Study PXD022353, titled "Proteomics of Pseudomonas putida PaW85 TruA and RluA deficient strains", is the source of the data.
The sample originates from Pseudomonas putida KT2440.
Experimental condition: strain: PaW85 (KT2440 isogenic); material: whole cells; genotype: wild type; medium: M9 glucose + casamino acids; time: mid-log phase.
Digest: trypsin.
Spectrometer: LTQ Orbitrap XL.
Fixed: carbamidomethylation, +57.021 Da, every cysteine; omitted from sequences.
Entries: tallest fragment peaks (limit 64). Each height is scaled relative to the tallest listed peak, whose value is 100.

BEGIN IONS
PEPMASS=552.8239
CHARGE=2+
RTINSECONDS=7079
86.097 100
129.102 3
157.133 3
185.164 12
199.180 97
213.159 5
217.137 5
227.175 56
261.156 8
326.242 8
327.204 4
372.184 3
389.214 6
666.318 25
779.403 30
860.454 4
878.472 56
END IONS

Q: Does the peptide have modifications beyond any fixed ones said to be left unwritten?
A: The answer is no.

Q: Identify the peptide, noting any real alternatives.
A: LIVLNYQGGK (firm, 99%)

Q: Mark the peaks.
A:
86.097,Imm-L/I
199.180,a2
227.175,b2
878.472,y8
779.403,y7
666.318,y6
185.164,internal IV-28
261.156,y3
326.242,b3
389.214,y4
213.159,internal IV
327.204,internal VLN
129.102,y1-18
372.184,y4-17

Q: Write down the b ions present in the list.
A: b2 and b3.